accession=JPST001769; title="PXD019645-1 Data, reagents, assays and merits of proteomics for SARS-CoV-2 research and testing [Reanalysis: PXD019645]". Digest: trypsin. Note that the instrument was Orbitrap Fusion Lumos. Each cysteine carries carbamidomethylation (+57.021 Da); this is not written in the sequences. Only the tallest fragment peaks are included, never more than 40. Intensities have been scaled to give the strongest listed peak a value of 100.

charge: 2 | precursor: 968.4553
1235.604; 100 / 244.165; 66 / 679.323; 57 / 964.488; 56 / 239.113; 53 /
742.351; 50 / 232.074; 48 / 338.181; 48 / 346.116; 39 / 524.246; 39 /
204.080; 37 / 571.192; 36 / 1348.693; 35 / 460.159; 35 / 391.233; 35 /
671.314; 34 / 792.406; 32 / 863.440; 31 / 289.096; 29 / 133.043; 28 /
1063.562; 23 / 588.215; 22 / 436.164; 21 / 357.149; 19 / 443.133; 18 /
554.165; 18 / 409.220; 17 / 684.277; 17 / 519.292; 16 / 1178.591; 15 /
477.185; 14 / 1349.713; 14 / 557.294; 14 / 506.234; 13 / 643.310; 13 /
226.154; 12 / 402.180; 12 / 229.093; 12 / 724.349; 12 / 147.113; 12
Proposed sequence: CANNQLGDVTALCQFPK
Chance of being right: 0.99
Competing matches: none
Mods: only the fixed ones; Chemical formula: C81H130N24O27S2; Monoisotopic mass: 1934.8979 Da; Mass error: -0.9 ppm; Intensity explained: 72%; Backbone bonds with an ion: 15 of 16; Neutral mass: 1934.896 Da; Order not fixed by the main ion series: C1-A2
Interpreted peaks: a(1) (133.043) | y(1) (147.113) | a(2) (204.080) | y(2)-H2O (226.154) | int. NN (229.093) | b(2) (232.074) | y(2) (244.165) | int. CQ (289.096) | b(3) (346.116) | int. NNQ (357.149) | y(3) (391.233) | int. LCQ (402.180) | int. CQF (436.164) | b(4)-NH3 (443.133) | b(4) (460.159) | y(4) (519.292) | b(5)-NH3 (571.192) | b(5) (588.215) | y(5) (679.323) | b(6)-NH3 (684.277) | y(6) (792.406) | y(7) (863.440) | y(8) (964.488) | y(9) (1063.562) | y(10) (1178.591) | y(11) (1235.604) | y(12) (1348.693)